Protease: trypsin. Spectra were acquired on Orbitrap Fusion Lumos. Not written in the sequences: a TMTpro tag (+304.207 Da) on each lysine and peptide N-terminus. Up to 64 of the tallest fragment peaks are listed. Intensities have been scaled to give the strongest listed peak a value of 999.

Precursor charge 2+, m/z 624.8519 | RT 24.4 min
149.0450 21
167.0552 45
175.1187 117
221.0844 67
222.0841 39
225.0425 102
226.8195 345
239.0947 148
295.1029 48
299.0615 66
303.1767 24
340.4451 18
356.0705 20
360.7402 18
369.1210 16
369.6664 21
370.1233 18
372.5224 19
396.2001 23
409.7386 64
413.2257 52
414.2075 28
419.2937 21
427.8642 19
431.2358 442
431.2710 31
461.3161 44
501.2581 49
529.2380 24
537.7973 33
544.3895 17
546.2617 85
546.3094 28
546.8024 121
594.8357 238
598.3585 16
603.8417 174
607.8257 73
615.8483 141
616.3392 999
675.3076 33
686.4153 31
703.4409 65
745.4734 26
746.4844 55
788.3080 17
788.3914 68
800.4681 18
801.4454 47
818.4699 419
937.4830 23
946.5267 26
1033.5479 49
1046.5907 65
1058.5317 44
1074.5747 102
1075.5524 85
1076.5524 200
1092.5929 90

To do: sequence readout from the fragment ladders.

Neutral precursor mass: 1247.689 Da, from m/z 624.8519 at charge 2+.

Start at 19.018 (water plus a proton) and follow the y series from the C-terminus:
y1 175.1187: +156.1009 = R
y2 303.1767: +128.0580 = Q
y3 431.2358: +128.0591 = Q
y4 546.2617: +115.0259 = D
y5 675.3076: +129.0459 = E
y6 788.3914: +113.0838 = L/I
MH+ exceeds the last y ion by 460.31, corresponding to R with the terminal +304.21

b ions read from the N-terminal end; the starting point is a proton (1.007):
b1 461.3161: +460.3088 = R with the terminal +304.21
b3 703.4409: +242.1248 = a gap, perhaps E + L/I
b4 818.4699: +115.0290 = D
b5 946.5267: +128.0568 = Q
b6 1074.5747: +128.0480 = Q
(MH+ - H2O) less the final b ion: 156.11 = R

The peptide in the match is RLEDQQR, at 1247.691 Da by calculation. The ladders do not distinguish L from I.

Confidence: secure
Assigned peaks:
175.1187 y1
303.1767 y2
409.7386 b4²⁺
413.2257 y3-H2O
414.2075 y3-NH3
431.2358 y3
461.3161 b1
529.2380 y4-NH3
537.7973 b6²⁺
546.2617 y4
615.8483 parent-H2O²⁺
616.3392 parent-NH3²⁺
675.3076 y5
686.4153 b3-NH3
703.4409 b3
788.3914 y6
801.4454 b4-NH3
818.4699 b4
946.5267 b5
1046.5907 a6
1074.5747 b6